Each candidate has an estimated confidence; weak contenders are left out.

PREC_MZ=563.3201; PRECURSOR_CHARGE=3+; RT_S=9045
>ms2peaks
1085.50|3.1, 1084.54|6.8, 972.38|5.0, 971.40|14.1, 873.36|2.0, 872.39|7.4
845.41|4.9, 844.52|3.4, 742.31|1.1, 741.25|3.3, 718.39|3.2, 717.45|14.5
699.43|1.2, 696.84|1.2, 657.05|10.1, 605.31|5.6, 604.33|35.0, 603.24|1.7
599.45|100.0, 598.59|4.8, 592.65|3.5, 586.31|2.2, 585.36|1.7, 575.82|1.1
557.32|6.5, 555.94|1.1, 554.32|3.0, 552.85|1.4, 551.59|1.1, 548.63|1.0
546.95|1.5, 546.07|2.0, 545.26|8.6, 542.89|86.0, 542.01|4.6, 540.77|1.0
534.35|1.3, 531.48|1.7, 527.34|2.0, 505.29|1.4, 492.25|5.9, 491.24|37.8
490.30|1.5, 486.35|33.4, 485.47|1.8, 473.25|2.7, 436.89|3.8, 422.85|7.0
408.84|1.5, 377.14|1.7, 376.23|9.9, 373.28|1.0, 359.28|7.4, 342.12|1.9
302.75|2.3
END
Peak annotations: y1 +K[TMT6plex] (376.23) | y2 +D (491.24) | y3 +I (604.33) | y3^2 (302.75) | y4 +L (717.45) | b4 (741.25) | b5 +M (872.39) | b5^2 (436.89) | b6 +V (971.40) | b6^2 (486.35) | b7 +L (1084.54) | b7^2 (542.89) | b8^2 +I (599.45) | b9^2 +D (657.05) | y2-18 (473.25) | y3-18 (586.31) | precursor-18^3 (557.32) | y1 isotope (377.14) | y2 isotope (492.25) | y3 isotope (605.31) | y4 isotope (718.39) | b4 isotope (742.31) | b5 isotope (873.36) | b6 isotope (972.38) | b7 isotope (1085.50)
Best candidate: [TMT6plex]-SYFNMVLIDK[TMT6plex], near certain
PTMs: a TMT 6/10/11-plex tag on the N-terminus and a TMT 6/10/11-plex tag on K10
Chemical formula: C73[13C]8H128N14[15N]2O20S
Share of listed intensity explained: 84%
Cleavages seen: 6 of 9
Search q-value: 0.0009
Precursor neutral mass: 1686.938 Da

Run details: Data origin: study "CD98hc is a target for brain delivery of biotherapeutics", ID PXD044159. Species: Homo sapiens. enzyme=trypsin. MS/MS on Orbitrap Fusion, fragmentation by CID. Fragment m/z values are accurate only to about 0.5.